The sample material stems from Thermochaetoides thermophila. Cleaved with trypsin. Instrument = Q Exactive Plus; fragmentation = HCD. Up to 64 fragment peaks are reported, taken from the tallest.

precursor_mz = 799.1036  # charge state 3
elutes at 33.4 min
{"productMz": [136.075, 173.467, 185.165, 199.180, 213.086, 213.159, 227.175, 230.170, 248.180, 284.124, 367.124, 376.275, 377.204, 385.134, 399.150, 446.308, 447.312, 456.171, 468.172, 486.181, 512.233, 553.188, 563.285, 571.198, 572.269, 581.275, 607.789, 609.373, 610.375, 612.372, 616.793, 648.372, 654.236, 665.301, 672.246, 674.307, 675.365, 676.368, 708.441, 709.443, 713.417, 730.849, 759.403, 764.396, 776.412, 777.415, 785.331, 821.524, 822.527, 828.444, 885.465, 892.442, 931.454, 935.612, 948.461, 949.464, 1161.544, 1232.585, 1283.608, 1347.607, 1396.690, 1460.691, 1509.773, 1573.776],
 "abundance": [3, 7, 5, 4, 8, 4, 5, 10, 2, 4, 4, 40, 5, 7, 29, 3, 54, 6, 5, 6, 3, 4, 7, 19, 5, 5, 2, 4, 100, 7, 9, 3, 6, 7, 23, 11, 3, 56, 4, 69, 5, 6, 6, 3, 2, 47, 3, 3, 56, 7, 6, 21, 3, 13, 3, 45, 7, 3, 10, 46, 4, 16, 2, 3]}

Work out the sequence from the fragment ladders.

With a charge of 3+, the precursor at m/z 799.1036 amounts to 2394.289 Da as a neutral molecule.

y-ion ladder, read starting at the C-terminus, from H2O plus a proton (19.018):
y1 376.275: +357.257 = K(+229.16)
y2 447.312: +71.037 = A
y3 610.375: +163.063 = Y
y4 709.443: +99.068 = V
y5 822.527: +113.084 = L/I
y6 935.612: +113.085 = L/I
Last y -> MH+ (whole peptide): 1459.68 = residues left unassigned

Take a proton (1.007) as the start and read the b series from the N-terminus:
b1 377.204: +376.197 = M(+15.99) with the terminal +229.16
b2 563.285: +186.081 = W
b3 676.368: +113.083 = L/I
b4 777.415: +101.047 = T
b5 892.442: +115.027 = perhaps D
b6 949.464: +57.022 = G
b8 1161.544: +212.080 = possibly D + P
b9 1232.585: +71.041 = A
b10 1347.607: +115.022 = D
b11 1460.691: +113.084 = L/I
b12 1573.776: +113.085 = L/I

Together the steps give [TMT6plex]-M[Oxidation]WLT(115.027 Da)G(212.080 Da)ADLLLVYAK[TMT6plex], with each open stretch written as its mass. L stands for leucine or isoleucine, which have the same mass.

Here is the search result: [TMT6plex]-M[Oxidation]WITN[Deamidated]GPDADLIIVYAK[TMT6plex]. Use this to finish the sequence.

115.027 Da is N[Deamidated], whose residues add up to 115.027.
212.080 Da is PD, whose residues add up to 212.080.
Calculated mass 2394.291 Da; observed 2394.289 Da.

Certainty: 99%
What each peak is: 610.375: y3 | 709.443: y4 | 822.527: y5 | 676.368: b3 | 447.312: y2 | 777.415: b4 | 1347.607: b10 | 949.464: b6 | 376.275: y1 | 399.150: PDAD internal | 892.442: b5 | 1460.691: b11 | 935.612: y6 | 230.170: tag ion | 1283.608: b10-CH4SO | 213.086: PD internal | 563.285: b2 | 828.444: b5-CH4SO | 385.134: N[Deamidated]GPD internal | 1161.544: b8 | 612.372: b3-CH4SO | 759.403: b4-H2O | 885.465: b6-CH4SO | 185.165: IV-CO internal | 713.417: b4-CH4SO | 227.175: LI internal | 377.204: b1 | 199.180: LI-CO internal | 1396.690: b11-CH4SO | 609.373: y9-NH3²⁺ | 284.124: PDA internal | 213.159: IV internal | 1573.776: b12 | 512.233: PDADL internal | 648.372: a3 | 1232.585: b9 | 136.075: Imm-Y | 931.454: b6-H2O | 1509.773: b12-CH4SO